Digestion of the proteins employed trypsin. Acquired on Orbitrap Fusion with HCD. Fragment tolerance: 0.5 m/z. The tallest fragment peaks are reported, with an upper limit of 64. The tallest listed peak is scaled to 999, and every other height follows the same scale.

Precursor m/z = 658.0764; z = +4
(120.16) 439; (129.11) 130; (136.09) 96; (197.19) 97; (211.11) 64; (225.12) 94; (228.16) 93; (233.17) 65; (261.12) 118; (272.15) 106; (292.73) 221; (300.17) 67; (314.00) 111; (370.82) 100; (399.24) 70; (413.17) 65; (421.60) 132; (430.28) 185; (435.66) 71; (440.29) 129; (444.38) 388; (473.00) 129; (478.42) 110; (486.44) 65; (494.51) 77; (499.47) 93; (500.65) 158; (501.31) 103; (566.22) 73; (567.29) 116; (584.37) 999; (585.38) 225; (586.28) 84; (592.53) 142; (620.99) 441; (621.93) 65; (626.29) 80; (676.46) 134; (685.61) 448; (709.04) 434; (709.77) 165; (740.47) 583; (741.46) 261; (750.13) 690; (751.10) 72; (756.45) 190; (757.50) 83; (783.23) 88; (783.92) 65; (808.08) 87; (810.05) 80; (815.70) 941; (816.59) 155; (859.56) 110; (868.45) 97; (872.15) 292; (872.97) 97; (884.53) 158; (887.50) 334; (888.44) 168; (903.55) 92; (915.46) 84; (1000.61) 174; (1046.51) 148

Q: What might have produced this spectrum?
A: ARPDWNFLMEEGGEIKGDPSKPR
Chance of being right: 0.99

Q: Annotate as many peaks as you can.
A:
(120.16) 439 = immonium F; (129.11) 130 = none; (136.09) 96 = none; (197.19) 97 = none; (211.11) 64 = b2-NH3; (225.12) 94 = none; (228.16) 93 = b2; (233.17) 65 = none; (261.12) 118 = none; (272.15) 106 = y2; (292.73) 221 = y5(2+); (300.17) 67 = none; (314.00) 111 = b5(2+); (370.82) 100 = b6(2+); (399.24) 70 = none; (413.17) 65 = none; (421.60) 132 = none; (430.28) 185 = none; (435.66) 71 = none; (440.29) 129 = b4; (444.38) 388 = b7(2+); (473.00) 129 = none; (478.42) 110 = none; (486.44) 65 = none; (494.51) 77 = none; (499.47) 93 = y9(2+); (500.65) 158 = y14(3+) or b8(2+); (501.31) 103 = none; (566.22) 73 = none; (567.29) 116 = none; (584.37) 999 = y5; (585.38) 225 = y5 M+1; (586.28) 84 = none; (592.53) 142 = y11(2+); (620.99) 441 = y12(2+); (621.93) 65 = none; (626.29) 80 = b5; (676.46) 134 = none; (685.61) 448 = y13(2+); (709.04) 434 = none; (709.77) 165 = none; (740.47) 583 = b6; (741.46) 261 = b6 M+1; (750.13) 690 = y14(2+); (751.10) 72 = none; (756.45) 190 = y7; (757.50) 83 = y7 M+1; (783.23) 88 = none; (783.92) 65 = none; (808.08) 87 = b14-H2O(2+); (810.05) 80 = none; (815.70) 941 = y15(2+); (816.59) 155 = none; (859.56) 110 = none; (868.45) 97 = none; (872.15) 292 = y16(2+); (872.97) 97 = none; (884.53) 158 = y8; (887.50) 334 = b7; (888.44) 168 = b7 M+1; (903.55) 92 = none; (915.46) 84 = none; (1000.61) 174 = b8; (1046.51) 148 = none

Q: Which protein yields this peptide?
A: Inositol-1-monophosphatase (HKX05_02190, A0A147J205, Sphingomonas sanguinis), residues 61 to 83; it is shared, with other genes numbering 2.

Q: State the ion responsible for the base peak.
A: m/z 584.37 corresponds to y5, i.e. the last 5 residues (PSKPR), charge 1+.

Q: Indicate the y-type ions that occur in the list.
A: y2, y5, y7, y8, y9, y11, y12, y13, y14, y15 and y16.

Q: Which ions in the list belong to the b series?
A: b2, b4, b5, b6, b7 and b8.